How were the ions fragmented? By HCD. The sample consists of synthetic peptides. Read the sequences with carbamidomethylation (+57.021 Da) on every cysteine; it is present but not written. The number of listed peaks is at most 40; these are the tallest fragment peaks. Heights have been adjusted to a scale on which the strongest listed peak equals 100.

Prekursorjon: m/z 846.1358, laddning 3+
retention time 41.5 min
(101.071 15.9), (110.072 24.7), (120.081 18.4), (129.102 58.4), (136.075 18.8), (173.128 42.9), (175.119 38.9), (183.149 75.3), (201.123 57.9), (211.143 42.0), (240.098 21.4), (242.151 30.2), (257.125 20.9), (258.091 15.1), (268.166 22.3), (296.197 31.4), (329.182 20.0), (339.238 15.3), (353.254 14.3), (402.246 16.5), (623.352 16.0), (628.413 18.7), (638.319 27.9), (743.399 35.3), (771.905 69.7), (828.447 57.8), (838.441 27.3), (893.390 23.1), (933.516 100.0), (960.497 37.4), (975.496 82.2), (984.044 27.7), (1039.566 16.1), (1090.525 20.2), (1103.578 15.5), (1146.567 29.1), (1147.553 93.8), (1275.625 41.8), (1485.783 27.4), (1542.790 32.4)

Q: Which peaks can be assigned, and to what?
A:
y1	175.12
y5	623.35
y7	838.44
y8	975.50
y9	1090.53
y10	1147.55
y11^2	638.32
y13	1485.78
y13^2	743.40
y14	1542.79
y14^2	771.91
y15^2	828.45
y17^2	933.52
y18^2	984.04
b2	201.12
y19-NH3^2	1039.57
y20-NH3^2	1103.58
b3-H2O	296.20
a2	173.13
internal PI-CO	183.15
internal PI	211.14
internal LQ	242.15
internal QQ	257.13
internal LGP	268.17
internal SLQ	329.18
internal PLK	339.24
immonium Q	101.07
immonium H	110.07
immonium F	120.08

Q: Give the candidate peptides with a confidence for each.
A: ISLQQTPILGPLKGDHSQFTTVR [0.99]